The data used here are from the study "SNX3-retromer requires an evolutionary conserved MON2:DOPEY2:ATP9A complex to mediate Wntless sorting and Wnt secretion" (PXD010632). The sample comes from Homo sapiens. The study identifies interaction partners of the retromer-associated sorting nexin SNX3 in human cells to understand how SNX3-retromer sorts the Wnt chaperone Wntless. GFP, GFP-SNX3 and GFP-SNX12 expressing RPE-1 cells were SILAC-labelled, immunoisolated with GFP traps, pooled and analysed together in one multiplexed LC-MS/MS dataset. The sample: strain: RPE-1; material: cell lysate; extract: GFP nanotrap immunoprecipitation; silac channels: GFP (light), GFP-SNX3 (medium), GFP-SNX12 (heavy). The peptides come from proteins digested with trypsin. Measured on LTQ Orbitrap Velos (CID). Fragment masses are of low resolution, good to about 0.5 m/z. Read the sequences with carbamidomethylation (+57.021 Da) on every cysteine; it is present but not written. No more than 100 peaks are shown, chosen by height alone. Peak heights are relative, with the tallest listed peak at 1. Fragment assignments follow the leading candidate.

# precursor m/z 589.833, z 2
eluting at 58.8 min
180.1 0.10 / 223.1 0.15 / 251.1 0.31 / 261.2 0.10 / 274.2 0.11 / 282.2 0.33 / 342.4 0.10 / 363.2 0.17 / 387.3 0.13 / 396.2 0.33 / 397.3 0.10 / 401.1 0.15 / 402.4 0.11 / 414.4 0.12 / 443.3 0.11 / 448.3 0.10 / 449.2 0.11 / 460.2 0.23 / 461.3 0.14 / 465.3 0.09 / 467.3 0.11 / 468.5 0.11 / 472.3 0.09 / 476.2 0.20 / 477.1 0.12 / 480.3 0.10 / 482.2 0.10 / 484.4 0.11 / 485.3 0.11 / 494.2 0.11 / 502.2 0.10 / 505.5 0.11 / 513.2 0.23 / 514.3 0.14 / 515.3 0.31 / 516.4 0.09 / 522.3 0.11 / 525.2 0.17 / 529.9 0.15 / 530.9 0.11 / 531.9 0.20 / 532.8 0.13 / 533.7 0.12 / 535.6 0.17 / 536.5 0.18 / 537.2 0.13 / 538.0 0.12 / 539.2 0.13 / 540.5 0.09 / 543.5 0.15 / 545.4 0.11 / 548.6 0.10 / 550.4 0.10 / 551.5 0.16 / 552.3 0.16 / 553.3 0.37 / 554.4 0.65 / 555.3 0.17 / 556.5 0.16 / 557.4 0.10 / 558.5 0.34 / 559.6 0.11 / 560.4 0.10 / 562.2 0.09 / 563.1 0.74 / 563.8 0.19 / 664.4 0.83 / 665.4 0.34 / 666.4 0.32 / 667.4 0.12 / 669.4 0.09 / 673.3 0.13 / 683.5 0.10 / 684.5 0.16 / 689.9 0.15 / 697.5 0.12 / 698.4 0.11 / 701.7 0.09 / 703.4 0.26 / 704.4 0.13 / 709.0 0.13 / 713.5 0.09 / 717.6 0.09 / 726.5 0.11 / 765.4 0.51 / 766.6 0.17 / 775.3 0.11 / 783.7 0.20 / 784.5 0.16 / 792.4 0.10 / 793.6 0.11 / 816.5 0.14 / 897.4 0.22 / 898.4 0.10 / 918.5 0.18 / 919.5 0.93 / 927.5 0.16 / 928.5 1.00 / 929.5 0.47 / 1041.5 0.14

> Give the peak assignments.
282.2 y2 +PR(+10.01)
482.2 y4 +AE
553.3 y5 +A
666.4 y6 +L
765.4 y7 +V
928.5 y8 +Y
1041.5 y9 +L
251.1 b2 +HL
513.2 b4 +YV
697.5 b6 +LA
897.4 b8 +AE
396.2 b3-18
223.1 a2
485.3 a4
397.3 b3-18+i
667.4 y6+i
766.6 y7+i
898.4 b8+i
929.5 y8+i

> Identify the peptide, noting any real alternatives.
HLYVLAAEPR(+10.01)
ID confidence: 0.99